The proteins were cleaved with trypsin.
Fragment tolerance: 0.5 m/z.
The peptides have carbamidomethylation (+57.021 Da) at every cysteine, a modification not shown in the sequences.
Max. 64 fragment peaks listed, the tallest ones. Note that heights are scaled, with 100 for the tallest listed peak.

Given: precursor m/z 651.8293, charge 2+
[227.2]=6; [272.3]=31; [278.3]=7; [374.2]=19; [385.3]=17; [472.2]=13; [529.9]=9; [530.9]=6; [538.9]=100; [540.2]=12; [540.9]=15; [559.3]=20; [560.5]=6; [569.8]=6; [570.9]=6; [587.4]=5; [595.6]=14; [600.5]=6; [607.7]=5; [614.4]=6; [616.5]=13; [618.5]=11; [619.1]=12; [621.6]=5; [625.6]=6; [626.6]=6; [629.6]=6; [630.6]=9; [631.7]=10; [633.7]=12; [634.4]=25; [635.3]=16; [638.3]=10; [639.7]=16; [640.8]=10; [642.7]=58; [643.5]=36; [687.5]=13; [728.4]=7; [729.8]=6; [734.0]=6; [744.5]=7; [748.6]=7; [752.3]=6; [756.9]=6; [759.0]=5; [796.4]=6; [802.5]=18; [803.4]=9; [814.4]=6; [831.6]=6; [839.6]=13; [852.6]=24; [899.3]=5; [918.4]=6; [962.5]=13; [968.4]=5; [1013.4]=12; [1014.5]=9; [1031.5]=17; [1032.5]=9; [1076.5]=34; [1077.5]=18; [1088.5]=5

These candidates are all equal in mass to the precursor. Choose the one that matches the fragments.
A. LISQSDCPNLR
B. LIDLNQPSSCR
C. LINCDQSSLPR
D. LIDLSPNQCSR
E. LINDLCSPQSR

Chosen: C (LINCDQSSLPR). b and y ions matched: 4 for A, 7 for B, 16 for C, 5 for D and 8 for E.

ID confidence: almost certain
Peak assignments: 227.2 b2, 272.3 y2, 385.3 y3, 472.2 y4, 538.9 y9++, 559.3 y5, 595.6 y10++, 616.5 b5, 642.7 precursor-H2O++, 687.5 y6, 744.5 b6, 802.5 y7, 803.4 y7 iso1, 814.4 b7-NH3, 831.6 b7, 918.4 b8, 962.5 y8, 1013.4 b9-H2O, 1031.5 b9, 1032.5 b9 iso1, 1076.5 y9, 1077.5 y9 iso1